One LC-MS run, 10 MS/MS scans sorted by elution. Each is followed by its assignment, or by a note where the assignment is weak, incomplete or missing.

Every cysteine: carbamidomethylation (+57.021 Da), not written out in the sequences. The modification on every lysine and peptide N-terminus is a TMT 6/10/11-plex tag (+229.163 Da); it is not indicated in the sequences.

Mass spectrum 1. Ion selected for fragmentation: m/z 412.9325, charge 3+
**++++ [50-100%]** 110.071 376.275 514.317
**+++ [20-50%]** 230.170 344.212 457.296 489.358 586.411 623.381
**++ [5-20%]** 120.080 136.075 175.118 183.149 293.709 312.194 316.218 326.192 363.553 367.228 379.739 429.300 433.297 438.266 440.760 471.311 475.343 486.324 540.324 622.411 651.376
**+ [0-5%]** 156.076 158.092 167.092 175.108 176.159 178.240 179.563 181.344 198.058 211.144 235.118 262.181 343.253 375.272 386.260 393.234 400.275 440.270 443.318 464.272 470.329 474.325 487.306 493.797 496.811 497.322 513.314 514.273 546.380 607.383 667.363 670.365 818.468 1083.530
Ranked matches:
  NLGHPIK (high)
Cleavages seen: 6 of 6
Annotated peaks: 110.07 imm H | 183.15 int(PI-CO) | 211.14 int(PI) | 230.17 tag ion | 235.12 int(HP) | 293.71 y3++ | 316.22 a1+ | 326.19 b4++ | 344.21 b1+ | 376.28 y1+ | 429.30 a2+ | 440.27 b2-NH3+ | 457.30 b2+ | 486.32 a3+ | 489.36 y2+ | 514.32 b3+ | 586.41 y3+ | 623.38 a4+ | 651.38 b4+

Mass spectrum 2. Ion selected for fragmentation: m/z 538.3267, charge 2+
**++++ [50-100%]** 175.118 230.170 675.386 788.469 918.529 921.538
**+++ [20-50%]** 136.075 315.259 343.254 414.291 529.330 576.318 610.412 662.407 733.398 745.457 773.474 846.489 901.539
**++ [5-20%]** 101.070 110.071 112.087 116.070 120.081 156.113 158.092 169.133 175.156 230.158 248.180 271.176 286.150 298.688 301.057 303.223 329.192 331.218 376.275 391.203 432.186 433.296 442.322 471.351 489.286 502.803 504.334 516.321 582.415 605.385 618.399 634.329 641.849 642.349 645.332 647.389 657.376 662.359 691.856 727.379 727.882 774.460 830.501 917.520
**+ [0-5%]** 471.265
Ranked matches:
  IVYGPAAR (moderate)
  LAPVYQR (very low)
Annotated peaks (top candidate): 112.09 imm R-NH3 | 136.08 imm Y | 158.09 y1-NH3+ | 175.12 y1+ | 230.17 tag ion | 315.26 a1+ | 343.25 b1+ | 442.32 b2+ | 471.27 y5+ | 605.39 b3+ | 634.33 y6+ | 662.41 b4+ | 733.40 y7+ | 830.50 b6+ | 901.54 b7+

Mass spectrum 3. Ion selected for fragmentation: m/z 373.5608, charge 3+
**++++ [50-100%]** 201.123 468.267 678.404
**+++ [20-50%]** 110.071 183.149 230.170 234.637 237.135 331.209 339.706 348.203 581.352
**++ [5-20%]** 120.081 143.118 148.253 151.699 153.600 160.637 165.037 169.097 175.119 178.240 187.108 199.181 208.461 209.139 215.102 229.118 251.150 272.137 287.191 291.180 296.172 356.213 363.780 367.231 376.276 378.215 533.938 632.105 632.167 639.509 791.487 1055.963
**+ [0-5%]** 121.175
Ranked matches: unassigned

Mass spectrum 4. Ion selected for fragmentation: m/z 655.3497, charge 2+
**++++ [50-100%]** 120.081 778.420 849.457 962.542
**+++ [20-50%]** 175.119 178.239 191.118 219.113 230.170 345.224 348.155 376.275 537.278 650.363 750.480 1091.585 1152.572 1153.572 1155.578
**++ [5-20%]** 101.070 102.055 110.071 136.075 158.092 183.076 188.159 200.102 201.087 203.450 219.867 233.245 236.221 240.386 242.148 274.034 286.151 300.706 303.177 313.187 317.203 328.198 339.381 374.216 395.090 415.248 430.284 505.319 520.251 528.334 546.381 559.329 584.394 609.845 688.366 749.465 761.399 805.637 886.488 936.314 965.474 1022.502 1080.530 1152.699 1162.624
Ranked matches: no reliable match

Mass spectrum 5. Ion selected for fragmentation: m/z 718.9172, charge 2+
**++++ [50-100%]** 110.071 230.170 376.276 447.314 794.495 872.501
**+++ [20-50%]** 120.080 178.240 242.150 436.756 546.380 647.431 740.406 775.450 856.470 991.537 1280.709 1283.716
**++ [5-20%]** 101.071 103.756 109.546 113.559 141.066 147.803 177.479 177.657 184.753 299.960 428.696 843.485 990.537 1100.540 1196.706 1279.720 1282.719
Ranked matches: unassigned

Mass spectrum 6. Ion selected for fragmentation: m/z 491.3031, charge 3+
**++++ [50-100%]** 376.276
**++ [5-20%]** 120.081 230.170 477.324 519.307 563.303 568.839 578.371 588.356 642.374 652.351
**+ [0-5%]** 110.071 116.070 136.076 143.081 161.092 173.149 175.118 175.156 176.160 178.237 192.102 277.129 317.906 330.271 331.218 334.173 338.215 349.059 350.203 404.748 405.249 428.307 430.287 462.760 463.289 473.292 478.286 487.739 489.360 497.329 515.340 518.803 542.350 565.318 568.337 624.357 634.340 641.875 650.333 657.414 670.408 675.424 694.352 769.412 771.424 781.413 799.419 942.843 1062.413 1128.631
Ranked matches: not identified

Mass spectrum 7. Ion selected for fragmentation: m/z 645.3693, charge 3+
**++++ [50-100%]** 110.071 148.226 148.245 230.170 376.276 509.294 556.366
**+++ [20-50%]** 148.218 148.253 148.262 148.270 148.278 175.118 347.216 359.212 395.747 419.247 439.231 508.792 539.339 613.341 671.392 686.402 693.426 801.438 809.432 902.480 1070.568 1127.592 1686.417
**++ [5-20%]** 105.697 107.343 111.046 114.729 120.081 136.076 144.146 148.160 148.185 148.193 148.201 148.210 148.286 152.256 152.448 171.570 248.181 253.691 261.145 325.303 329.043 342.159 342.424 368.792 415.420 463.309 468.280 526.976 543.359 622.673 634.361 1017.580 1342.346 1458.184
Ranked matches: no reliable match
Several fragments fit a peptide of similar m/z: VVQHLGPATDFYK [z=3] - 376.28 y1+ | 539.34 y2+ | 556.37 b3+ | 693.43 b4+ | 801.44 y4+ | 902.48 y5+ | 1070.57 y7+ | 1127.59 y8+

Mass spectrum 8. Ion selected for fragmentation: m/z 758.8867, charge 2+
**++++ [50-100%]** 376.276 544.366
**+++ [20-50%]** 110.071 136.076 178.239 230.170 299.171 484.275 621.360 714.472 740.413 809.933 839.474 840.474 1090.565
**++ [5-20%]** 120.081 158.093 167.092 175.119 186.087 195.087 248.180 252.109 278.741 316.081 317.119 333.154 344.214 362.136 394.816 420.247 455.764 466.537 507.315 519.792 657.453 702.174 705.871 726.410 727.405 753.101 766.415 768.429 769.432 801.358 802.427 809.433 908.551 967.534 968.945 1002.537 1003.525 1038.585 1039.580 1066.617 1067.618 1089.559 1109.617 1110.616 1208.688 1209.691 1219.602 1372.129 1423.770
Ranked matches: no confident match

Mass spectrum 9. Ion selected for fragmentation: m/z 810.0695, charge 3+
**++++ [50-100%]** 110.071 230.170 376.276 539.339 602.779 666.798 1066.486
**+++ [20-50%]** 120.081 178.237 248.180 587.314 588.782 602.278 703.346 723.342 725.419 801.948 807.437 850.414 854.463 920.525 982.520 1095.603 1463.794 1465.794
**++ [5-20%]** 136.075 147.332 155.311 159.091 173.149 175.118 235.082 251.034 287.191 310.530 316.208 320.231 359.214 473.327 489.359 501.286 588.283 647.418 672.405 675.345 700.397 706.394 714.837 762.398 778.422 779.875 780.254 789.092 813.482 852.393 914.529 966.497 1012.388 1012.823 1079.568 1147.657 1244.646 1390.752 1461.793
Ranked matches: not identified
Several fragments fit a peptide of similar m/z: GWNILTNSEK [z=2] - 376.28 y1+ | 587.31 b3+ | 700.40 b4+ | 706.39 y4+ | 807.44 y5+ | 813.48 b5+ | 914.53 b6+ | 920.53 y6+ | 1147.66 y8+ | 1244.65 b9+

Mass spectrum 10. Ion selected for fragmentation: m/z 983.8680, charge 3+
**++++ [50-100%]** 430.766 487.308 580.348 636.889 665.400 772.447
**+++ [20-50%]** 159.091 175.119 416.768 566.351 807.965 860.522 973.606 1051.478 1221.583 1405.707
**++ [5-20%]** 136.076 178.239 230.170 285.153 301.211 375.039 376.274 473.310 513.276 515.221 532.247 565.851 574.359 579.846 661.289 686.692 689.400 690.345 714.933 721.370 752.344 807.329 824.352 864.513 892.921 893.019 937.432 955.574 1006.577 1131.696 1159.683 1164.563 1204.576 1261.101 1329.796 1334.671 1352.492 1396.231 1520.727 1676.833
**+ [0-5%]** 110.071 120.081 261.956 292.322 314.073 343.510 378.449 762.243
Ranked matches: unknown
Several fragments fit a peptide of similar m/z: KGSELWLGVDALGLNIYEQNDR [z=3] - 175.12 y1+ | 532.25 y4+ | 661.29 y5+ | 824.35 y6+ | 860.52 b4+ | 937.43 y7+ | 973.61 b5+ | 1051.48 y8+ | 1159.68 b6+ | 1164.56 y9+ | 1221.58 y10+ | 1329.80 b8+ | 1334.67 y11+ | 1405.71 y12+ | 1520.73 y13+ | 1676.83 y15+

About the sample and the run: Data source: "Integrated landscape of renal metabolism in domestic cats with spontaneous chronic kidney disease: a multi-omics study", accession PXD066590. The biological source of the sample is Felis catus. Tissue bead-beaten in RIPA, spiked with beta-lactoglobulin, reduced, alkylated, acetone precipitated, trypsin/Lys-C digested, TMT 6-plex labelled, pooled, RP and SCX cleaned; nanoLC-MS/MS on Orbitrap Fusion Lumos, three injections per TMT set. Recorded for this sample: material: kidney medulla. The digesting enzyme was trypsin. The experiment used Orbitrap Fusion Lumos as its mass spectrometer.